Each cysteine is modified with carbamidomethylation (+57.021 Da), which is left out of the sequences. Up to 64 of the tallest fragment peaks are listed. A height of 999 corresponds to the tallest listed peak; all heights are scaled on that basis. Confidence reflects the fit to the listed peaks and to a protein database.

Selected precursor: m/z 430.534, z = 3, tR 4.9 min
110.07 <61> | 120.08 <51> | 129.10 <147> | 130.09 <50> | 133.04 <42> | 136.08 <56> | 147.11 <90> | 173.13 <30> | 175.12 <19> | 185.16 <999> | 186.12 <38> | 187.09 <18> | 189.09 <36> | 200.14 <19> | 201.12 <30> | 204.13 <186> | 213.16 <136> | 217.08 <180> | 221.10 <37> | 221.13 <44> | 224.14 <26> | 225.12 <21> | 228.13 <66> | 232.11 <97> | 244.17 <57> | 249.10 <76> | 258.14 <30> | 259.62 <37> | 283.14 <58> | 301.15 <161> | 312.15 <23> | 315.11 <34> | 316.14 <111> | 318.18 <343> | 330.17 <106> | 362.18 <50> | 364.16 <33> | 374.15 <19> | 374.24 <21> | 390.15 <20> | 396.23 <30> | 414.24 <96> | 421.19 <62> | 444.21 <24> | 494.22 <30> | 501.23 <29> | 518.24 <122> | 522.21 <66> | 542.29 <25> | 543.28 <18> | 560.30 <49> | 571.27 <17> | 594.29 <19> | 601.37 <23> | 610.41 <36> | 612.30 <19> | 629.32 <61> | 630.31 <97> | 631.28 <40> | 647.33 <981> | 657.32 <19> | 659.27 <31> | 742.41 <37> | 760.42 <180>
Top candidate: (pyro)-QHICHIPGCGK
Probability correct: 99%
Calculated monoisotopic mass: 1288.5805 Da
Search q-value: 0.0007
Measured neutral mass: 1288.580 Da
Explained peaks: imm(H) at 110.07, y1-H2O at 129.10, y1-NH3 at 130.09, imm(C(cam)) at 133.04, y1 at 147.11, y2-H2O at 186.12, y2 at 204.13, a2 at 221.10, b2 at 249.10, y5^2 at 259.62, b3 at 362.18, y3 at 364.16, y4 at 421.19, a4 at 494.22, y5 at 518.24, b4 at 522.21, b5 at 659.27

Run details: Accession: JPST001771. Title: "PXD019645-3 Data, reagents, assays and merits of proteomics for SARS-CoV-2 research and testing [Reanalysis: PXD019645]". Sample details: material: cells. Digestion of the proteins employed trypsin. The mass spectrometer was Orbitrap Fusion Lumos.